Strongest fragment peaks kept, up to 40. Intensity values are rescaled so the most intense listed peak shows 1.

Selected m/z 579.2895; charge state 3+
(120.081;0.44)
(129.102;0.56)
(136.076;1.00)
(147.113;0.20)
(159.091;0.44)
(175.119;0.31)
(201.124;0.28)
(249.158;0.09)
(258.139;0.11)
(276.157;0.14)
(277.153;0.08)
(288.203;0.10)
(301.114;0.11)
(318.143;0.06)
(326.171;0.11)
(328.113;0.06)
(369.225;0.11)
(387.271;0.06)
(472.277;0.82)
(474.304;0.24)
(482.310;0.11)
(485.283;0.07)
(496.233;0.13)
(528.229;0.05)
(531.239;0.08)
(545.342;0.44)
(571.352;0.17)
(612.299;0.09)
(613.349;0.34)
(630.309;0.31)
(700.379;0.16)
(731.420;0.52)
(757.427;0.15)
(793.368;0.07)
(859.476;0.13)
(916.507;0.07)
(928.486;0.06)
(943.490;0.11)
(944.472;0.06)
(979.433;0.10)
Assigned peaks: 129.102 -> y1-H2O | 136.076 -> Y immonium | 147.113 -> y1 | 159.091 -> W immonium | 276.157 -> y2 | 326.171 -> int PVE | 472.277 -> y4 | 531.239 -> b5 | 571.352 -> y5 | 612.299 -> b6-H2O | 630.309 -> b6 | 757.427 -> y6 | 793.368 -> b7 | 943.490 -> y8 | 979.433 -> b9
Candidate: KEADSVYGEWVPVEK 0.99
Molecular formula: C79H118N18O26 | Calculated monoisotopic mass: 1734.8465 Da | Error: +0.1 ppm | Bond coverage: 8 of 14 | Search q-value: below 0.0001 | Protein match: Protein SON (Son, Q9QX47) | Location: 2204-2218 | Species: Mus musculus | Measured neutral mass: 1734.847 Da | Order taken from the database: K1-S5, G8-E9, P12-V13

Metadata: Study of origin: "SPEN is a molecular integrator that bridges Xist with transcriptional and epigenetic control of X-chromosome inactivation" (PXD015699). Source species: Mus musculus. Enzymatic digestion was performed using trypsin. Data were collected with HCD fragmentation on Q Exactive HF-X.